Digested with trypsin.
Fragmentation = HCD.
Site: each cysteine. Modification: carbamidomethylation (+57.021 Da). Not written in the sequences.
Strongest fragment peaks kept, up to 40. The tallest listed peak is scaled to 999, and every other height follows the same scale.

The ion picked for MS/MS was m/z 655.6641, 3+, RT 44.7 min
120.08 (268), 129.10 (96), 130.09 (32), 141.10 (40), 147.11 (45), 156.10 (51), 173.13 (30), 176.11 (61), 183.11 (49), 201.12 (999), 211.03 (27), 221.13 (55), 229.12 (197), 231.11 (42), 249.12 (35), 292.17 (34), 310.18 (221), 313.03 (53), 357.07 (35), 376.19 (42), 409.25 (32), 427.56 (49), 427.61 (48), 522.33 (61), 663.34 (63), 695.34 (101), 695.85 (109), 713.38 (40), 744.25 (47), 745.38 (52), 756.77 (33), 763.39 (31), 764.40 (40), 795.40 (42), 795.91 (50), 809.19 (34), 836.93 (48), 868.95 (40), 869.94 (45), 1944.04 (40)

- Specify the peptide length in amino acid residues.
  Its length is 16 residues.

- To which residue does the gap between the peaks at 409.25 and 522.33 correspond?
  A gap of 113.08 fits leucine or isoleucine (L/I), residue mass 113.08.

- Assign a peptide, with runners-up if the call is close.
  1. DIFTVSM[Oxidation]NEKFDLVYK (prob. 0.99)

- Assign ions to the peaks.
  * 120.08 = immonium F
* 129.10 = y1-H2O+
* 130.09 = y1-NH3+
* 147.11 = y1+
* 201.12 = a2+
* 221.13 = int(FT-CO)
* 229.12 = b2+
* 231.11 = int(FT-H2O)
* 249.12 = int(FT)
* 292.17 = y2-H2O+
* 310.18 = y2+
* 376.19 = b3+
* 409.25 = y3+
* 522.33 = y4+
* 663.34 = b6+
* 695.34 = y11++
* 695.85 = y11++ isotope
* 795.40 = y13++
* 795.91 = y13++ isotope
* 836.93 = y14-CH4SO++
* 868.95 = y14++

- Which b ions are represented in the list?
  b2, b3 and b6.

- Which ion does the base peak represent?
  For m/z 201.12, the assignment is a2+: the first 2 residues (DI), charge 1+, minus CO.